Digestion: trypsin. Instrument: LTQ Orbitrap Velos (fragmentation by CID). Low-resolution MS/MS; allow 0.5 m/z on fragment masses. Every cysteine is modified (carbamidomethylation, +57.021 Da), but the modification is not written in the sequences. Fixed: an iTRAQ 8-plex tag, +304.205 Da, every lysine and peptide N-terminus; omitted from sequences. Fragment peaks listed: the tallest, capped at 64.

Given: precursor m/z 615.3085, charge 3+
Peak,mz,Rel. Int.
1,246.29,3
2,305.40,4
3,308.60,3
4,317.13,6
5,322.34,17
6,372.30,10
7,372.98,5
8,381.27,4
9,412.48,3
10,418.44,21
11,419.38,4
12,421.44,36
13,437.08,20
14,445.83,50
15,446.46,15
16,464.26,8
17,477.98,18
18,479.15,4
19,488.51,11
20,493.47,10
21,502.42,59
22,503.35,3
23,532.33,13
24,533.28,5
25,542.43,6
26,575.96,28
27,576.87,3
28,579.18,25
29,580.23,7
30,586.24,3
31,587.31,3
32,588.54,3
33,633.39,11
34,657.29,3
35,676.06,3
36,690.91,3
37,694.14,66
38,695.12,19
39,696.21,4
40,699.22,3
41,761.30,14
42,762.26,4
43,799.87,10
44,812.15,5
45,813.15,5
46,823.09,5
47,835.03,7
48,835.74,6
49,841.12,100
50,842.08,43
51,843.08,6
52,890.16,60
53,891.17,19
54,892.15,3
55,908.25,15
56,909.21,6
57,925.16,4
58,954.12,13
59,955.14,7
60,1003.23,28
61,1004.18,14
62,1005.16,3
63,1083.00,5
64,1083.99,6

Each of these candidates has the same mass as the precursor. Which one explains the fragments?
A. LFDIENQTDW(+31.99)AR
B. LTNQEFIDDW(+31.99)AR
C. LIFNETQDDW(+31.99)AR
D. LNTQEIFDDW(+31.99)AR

Answer: D
b and y ions matched to peaks: 4 for A, 12 for B, 6 for C and 17 for D.

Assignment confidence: 90%
Ion assignments: 421.44 y6^2+, 445.83 b5^2+, 464.26 y3, 477.98 y7^2+, 502.42 b6^2+, 532.33 b2, 533.28 b2 13C, 575.96 b7^2+, 579.18 y4, 580.23 y4 13C, 633.39 b8^2+ or b3, 676.06 y5-H2O, 690.91 b9^2+, 694.14 y5, 695.12 y5 13C, 761.30 b4, 762.26 b4 13C, 799.87 b10^2+, 841.12 y6, 842.08 y6 13C, 890.16 b5, 891.17 b5 13C, 954.12 y7, 955.14 y7 13C, 1003.23 b6, 1004.18 b6 13C